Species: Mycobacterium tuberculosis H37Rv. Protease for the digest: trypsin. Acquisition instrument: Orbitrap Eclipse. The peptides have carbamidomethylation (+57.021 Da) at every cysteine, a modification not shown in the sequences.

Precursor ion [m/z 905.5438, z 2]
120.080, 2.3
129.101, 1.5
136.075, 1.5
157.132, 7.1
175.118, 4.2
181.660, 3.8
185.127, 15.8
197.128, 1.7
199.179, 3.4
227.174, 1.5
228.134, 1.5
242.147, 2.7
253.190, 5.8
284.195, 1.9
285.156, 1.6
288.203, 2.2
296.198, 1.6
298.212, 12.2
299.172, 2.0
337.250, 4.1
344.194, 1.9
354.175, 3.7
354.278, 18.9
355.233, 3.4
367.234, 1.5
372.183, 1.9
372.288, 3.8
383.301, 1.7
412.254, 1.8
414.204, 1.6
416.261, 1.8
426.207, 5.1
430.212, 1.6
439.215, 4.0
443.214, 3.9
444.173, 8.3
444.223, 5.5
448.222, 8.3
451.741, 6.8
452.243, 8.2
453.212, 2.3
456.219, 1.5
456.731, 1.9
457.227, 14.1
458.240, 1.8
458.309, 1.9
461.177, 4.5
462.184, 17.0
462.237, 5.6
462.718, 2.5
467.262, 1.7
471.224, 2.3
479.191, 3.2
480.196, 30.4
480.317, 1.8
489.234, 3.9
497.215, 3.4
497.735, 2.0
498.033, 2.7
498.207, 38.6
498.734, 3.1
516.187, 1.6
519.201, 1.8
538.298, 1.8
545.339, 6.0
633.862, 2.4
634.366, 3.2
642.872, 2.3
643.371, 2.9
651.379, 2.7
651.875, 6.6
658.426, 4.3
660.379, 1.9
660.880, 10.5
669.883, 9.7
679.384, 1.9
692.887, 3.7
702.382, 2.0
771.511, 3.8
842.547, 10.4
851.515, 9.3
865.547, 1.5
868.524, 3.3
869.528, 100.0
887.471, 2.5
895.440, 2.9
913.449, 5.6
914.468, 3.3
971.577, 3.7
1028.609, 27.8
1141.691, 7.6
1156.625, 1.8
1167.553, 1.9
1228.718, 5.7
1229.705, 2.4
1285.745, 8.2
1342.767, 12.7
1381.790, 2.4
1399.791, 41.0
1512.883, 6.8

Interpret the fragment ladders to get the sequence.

The precursor appears at m/z 905.5438 with charge 2+; its neutral mass is 1809.073 Da.

The y-ion series, read from the C-terminus, with a start of 19.018 (water plus a proton):
y1 175.118: +156.100 = R
y2 288.203: +113.085 = L/I
y4 458.309: +170.106 = a gap that may be A + V, or G + L/I (this step gives no order)
y5 545.339: +87.030 = S
y6 658.426: +113.087 = L/I
y7 771.511: +113.085 = L/I
y8 842.547: +71.036 = A
y9 971.577: +129.030 = E
y10 1028.609: +57.032 = G
y11 1141.691: +113.082 = L/I
y12 1228.718: +87.027 = S
y13 1285.745: +57.027 = G
y14 1342.767: +57.022 = G
y15 1399.791: +57.024 = G
y16 1512.883: +113.092 = L/I
Subtracting the last y ion from MH+: 297.20 = an open gap

With a proton (1.007) as the starting point, the b ladder from the N-terminus reads:
b2 185.127: +184.120 = a gap that may be A + L/I (this step gives no order)
b3 298.212: +113.085 = L/I

Result: [184.120]LLGGGSLGEALLS[170.106]LR, incomplete where a mass is shown. Each L may be isoleucine.

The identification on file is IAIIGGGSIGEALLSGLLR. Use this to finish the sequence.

184.120 Da is IA, whose residues add up to 184.121.
170.106 Da is GL, whose residues add up to 170.106.
Peptide mass: 1809.072 Da (calculated).

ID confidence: 99%
Ion assignments:
157.132: a2
175.118: y1
185.127: b2
228.134: int(IGG)
284.195: int(IIG)
285.156: int(IGGG)
288.203: y2
298.212: b3
355.233: int(AIIG)
458.309: y4
545.339: y5
634.366: y13-18^2+
643.371: y13^2+
651.379: b8-18
658.426: y6
771.511: y7
842.547: y8
971.577: y9
1028.609: y10
1141.691: y11
1228.718: y12
1285.745: y13
1342.767: y14
1381.790: y15-18
1399.791: y15
1512.883: y16